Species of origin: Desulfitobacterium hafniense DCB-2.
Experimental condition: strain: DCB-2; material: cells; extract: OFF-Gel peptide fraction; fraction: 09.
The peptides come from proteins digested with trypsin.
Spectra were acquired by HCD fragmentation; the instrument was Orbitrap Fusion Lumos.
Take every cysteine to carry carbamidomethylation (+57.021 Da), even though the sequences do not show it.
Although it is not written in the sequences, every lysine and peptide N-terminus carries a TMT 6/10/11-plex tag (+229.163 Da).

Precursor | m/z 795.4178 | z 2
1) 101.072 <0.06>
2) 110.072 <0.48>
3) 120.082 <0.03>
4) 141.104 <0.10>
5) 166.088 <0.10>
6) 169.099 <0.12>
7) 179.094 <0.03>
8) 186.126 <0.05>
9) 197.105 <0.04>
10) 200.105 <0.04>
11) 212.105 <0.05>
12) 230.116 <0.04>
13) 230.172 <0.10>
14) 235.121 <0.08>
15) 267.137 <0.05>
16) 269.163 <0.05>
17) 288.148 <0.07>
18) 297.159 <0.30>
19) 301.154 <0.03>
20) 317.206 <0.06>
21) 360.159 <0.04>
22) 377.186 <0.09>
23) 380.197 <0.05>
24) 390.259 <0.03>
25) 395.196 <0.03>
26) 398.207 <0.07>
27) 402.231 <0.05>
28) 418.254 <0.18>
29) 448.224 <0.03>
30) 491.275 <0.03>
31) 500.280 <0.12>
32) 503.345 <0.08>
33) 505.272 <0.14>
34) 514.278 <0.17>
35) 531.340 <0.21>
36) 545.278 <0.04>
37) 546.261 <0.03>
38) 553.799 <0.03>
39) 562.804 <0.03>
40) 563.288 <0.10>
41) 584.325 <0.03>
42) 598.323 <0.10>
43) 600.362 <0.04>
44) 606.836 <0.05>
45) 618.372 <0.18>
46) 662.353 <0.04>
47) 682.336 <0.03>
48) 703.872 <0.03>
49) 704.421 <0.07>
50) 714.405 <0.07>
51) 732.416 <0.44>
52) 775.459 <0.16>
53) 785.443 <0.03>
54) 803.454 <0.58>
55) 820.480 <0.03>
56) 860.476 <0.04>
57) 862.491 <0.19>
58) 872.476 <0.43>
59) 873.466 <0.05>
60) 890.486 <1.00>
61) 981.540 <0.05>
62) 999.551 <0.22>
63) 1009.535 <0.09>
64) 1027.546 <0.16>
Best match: STISNASHPAQTF (0.99)
Molecular formula: C66[13C]4H109N18[15N]O23 | Error: +10.2 ppm | Matched intensity: 90% | Species: Desulfitobacterium hafniense | Peptide ends: one end was not made by the enzyme
Ion assignments: 101.072 = imm(Q), 110.072 = imm(H), 120.082 = imm(F), 141.104 = int(PA-CO), 166.088 = y1, 169.099 = int(PA), 200.105 = int(AQ), 212.105 = int(QT-H2O), 230.116 = int(QT), 230.172 = cleaved tag, 235.121 = int(HP), 267.137 = y2, 297.159 = int(PAQ), 301.154 = int(AQT), 317.206 = b1, 377.186 = y3-H2O, 390.259 = a2, 395.196 = y3, 398.207 = int(PAQT), 418.254 = b2, 448.224 = y4-H2O, 503.345 = a3, 505.272 = b8-H2O++, 514.278 = b8++, 531.340 = b3, 545.278 = y5-H2O, 546.261 = y5-NH3, 553.799 = b9-H2O++, 562.804 = b9++, 563.288 = y5, 598.323 = b10++, 600.362 = b4-H2O, 618.372 = b4, 662.353 = b11++, 682.336 = y6-H2O, 703.872 = b12-H2O++, 704.421 = a5, 714.405 = b5-H2O, 732.416 = b5, 775.459 = a6, 785.443 = b6-H2O, 803.454 = b6, 862.491 = a7, 872.476 = b7-H2O, 873.466 = b7-NH3, 890.486 = b7, 999.551 = a8, 1009.535 = b8-H2O, 1027.546 = b8